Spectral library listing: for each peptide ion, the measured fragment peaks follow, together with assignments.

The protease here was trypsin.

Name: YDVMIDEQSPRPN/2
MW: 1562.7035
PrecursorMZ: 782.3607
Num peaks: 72
103.122 10
110.072 17
116.071 4
120.081 13
127.082 6
129.101 100
133.061 2 y(1)
136.076 11 imm Y
141.093 3
147.105 15
156.134 9
159.091 15
169.109 3
171.115 11
174.159 42
183.121 4
189.080 4
201.116 5
203.095 4
203.107 7
215.116 5
217.110 6
219.149 3
229.166 2
235.116 2
240.109 4
242.172 13
244.130 9
251.114 5
253.129 2
262.135 6
274.139 2
276.170 2
279.095 16 b(2)
285.202 4
286.140 2
300.154 4
314.170 3
330.129 2
353.199 3
373.184 6
378.162 16 b(3)
399.153 2
466.238 2 y(4)-NH3
483.271 7 y(4)
509.203 2 b(4)
570.306 8 y(5)
661.321 3
667.320 4
681.326 3 y(6)-NH3
698.362 6 y(6)
719.355 3
737.357 5
759.373 4
764.370 10
827.399 11 y(7)
853.428 4
871.454 20
925.395 6 y(8)-NH3
942.430 31 y(8)
979.481 3
992.513 4
999.515 5
1016.481 3
1038.490 5 y(9)-NH3
1055.512 23 y(9)
1186.559 16 y(10)
1311.597 4
1455.682 4
1463.705 5
1544.746 11
1841.828 5
Assignment confidence: 99%